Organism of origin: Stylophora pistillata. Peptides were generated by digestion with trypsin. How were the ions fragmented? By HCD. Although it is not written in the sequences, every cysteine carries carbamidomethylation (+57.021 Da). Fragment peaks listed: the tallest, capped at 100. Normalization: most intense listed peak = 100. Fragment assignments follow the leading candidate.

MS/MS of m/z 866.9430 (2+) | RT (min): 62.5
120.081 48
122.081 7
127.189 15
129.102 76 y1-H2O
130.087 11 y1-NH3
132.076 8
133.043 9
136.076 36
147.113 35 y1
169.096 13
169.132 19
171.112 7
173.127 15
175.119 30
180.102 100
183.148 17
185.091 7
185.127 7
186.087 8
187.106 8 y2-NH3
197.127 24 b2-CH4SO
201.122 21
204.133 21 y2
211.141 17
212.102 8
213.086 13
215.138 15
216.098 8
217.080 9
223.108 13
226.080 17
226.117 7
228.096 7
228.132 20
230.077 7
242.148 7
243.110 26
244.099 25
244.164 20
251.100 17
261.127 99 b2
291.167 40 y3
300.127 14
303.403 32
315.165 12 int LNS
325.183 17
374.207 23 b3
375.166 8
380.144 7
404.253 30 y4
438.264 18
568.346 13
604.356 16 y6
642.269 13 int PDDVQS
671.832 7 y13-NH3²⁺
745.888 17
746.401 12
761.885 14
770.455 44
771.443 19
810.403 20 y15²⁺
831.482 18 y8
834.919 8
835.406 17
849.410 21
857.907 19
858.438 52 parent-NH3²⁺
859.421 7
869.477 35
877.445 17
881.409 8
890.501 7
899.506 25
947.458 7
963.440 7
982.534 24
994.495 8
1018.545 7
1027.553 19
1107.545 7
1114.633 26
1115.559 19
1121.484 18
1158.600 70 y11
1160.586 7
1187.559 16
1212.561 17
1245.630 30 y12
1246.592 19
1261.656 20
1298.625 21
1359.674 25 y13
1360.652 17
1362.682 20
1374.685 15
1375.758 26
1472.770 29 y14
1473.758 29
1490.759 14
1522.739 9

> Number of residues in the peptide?
The peptide is 16 residues long.

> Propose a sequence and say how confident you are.
IM[Oxidation]LNSPDDVQSIISGK [99%]

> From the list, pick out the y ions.
y1, y2, y3, y4, y6, y8, y11, y12, y13, y14 and y15.

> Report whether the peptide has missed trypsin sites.
No, none.

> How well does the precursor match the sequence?
Calculation gives m/z 866.9429, hence an error of +0.1 ppm.

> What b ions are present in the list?
b2 and b3.